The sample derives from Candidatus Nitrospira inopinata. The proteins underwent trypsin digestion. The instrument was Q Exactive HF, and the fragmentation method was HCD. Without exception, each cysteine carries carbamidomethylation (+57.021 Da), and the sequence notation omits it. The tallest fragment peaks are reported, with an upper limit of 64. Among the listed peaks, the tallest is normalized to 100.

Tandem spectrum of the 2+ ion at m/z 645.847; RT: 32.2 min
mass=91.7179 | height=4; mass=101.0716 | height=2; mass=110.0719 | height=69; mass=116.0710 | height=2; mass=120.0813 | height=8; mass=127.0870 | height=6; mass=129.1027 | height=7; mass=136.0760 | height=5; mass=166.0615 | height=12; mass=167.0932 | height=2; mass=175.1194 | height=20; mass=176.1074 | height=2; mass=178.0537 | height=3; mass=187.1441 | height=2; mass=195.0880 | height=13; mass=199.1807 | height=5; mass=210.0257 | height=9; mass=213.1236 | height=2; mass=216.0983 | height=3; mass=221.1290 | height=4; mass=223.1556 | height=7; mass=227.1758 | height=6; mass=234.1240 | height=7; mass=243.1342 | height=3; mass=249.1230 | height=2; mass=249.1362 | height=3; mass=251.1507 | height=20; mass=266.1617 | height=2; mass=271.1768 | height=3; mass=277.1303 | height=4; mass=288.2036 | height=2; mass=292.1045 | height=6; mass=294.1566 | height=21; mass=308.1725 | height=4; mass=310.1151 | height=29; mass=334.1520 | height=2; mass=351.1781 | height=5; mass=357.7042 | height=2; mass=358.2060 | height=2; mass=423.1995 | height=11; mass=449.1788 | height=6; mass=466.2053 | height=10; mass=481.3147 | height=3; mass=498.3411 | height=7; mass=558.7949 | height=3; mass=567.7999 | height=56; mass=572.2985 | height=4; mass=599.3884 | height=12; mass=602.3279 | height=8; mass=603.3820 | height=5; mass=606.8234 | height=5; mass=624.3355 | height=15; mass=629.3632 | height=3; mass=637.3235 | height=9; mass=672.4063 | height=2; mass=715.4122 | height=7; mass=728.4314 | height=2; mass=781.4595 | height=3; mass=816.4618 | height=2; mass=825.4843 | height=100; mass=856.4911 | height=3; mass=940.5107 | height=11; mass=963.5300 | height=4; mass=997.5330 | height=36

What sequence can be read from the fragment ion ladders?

The precursor's neutral mass is 1289.679 Da, given m/z 645.847 and charge 2+.

y series (read from the C-terminus; start 19.018, water plus a proton):
y1 175.1194: +156.1016 = R
y2 288.2036: +113.0842 = L/I
y4 498.3411: +210.1375 = a gap (could be L/I + P, in either order)
y5 599.3884: +101.0473 = T
y6 728.4314: +129.0430 = E
y7 825.4843: +97.0529 = P
y8 940.5107: +115.0264 = D
y9 997.5330: +57.0223 = G
How far from the last y ion to MH+? 293.15 = a gap (could be H + R, in either order)

b ions, from the N-terminus, starting at a proton (1.007):
b2 294.1566: +293.1493 = a gap (could be H + R, in either order)
b3 351.1781: +57.0215 = G
b4 466.2053: +115.0272 = D

These steps get as far as [293.1493 Da]GDPET[210.1375 Da]LR, leaving the gaps open. Mass does not tell L from I, so L stands for either.

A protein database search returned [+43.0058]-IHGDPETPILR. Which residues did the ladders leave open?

293.1493: [+43.0058]-IH, 293.149 by calculation
210.1375: PI, 210.137 by calculation
The whole peptide comes to 1289.673 Da, against 1289.679 measured.

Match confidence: highly likely
Annotated peaks:
ion	m/z
imm. H	110.0719
a1	129.1027
int HG-CO	167.0932
y1	175.1194
int HG	195.0880
int IL-CO	199.1807
int IL	227.1758
a2	266.1617
y2-NH3	271.1768
y2	288.2036
b2	294.1566
int HGD	310.1151
b3	351.1781
b4	466.2053
y4-NH3	481.3147
y4	498.3411
y10²⁺	567.7999
y5	599.3884
y6	728.4314
y7	825.4843
y8	940.5107
y9	997.5330